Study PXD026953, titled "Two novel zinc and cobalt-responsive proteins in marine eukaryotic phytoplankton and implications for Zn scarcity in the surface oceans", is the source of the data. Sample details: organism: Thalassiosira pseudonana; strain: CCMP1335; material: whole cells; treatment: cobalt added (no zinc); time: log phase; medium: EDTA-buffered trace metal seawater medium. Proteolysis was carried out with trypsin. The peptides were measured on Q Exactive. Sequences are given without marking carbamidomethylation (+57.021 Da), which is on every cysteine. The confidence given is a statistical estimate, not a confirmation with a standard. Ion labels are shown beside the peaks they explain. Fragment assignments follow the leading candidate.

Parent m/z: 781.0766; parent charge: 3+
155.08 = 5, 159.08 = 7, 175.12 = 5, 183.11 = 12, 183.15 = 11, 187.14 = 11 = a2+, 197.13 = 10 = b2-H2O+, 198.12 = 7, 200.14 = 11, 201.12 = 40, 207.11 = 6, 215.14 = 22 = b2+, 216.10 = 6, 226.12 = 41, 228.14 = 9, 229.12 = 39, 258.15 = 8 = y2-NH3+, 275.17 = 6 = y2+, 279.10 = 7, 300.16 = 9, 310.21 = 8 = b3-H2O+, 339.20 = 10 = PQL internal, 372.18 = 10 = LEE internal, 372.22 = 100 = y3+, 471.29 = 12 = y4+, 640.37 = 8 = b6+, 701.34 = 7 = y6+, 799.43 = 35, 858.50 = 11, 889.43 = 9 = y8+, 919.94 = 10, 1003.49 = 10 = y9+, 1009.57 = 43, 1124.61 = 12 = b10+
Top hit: LTISPQLLEELTNSTDDVPQK
Estimated confidence: 90%
Other possibilities: none in contention
Elemental formula: C101H169N25O38
Precursor mass error: +0.8 ppm
Share of listed intensity explained: 44%
Bonds covered: 9 of 20
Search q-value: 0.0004
Measured neutral mass: 2340.208 Da
Order not shown by the fragments: L1-T2, I3-Q6, L7-E10, L11-T12, S14-T15, Q20-K21